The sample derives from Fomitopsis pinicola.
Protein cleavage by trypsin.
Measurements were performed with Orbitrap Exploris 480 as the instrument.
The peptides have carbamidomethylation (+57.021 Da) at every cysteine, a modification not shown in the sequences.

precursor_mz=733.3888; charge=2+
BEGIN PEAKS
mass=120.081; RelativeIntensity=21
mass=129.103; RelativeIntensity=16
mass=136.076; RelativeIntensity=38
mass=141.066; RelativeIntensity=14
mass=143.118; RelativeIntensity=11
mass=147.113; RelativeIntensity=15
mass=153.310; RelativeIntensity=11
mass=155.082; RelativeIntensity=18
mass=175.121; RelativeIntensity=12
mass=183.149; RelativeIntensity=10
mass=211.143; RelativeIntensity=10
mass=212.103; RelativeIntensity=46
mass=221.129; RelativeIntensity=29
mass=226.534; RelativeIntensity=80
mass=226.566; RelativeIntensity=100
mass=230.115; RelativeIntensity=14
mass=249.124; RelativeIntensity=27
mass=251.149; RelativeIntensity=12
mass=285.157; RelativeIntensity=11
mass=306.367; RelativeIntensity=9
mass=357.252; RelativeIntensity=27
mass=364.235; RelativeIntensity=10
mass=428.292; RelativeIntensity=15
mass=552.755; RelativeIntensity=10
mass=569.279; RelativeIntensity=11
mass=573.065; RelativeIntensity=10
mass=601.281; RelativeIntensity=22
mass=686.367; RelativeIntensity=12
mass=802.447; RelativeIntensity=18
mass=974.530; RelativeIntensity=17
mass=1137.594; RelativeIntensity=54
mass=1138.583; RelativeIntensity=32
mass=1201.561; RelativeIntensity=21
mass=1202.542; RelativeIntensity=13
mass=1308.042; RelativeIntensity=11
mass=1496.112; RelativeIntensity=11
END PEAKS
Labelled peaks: 147.113 y1; 357.252 y3; 428.292 y4; 802.447 y7; 974.530 y9; 1137.594 y10; 230.115 b3; 129.103 y1-H2O; 141.066 b2-H2O; 212.103 b3-H2O; 136.076 Y immonium
Putative peptide: GTAVYTASWTAPLK
Posterior probability: 99%
Elemental formula: C68H104N16O20
Calculated mass: 1464.7613 Da
Precursor error: +1.2 ppm
Matched intensity: 34%
Backbone bonds with an ion: 7 of 13
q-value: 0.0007
Measured neutral mass: 1464.763 Da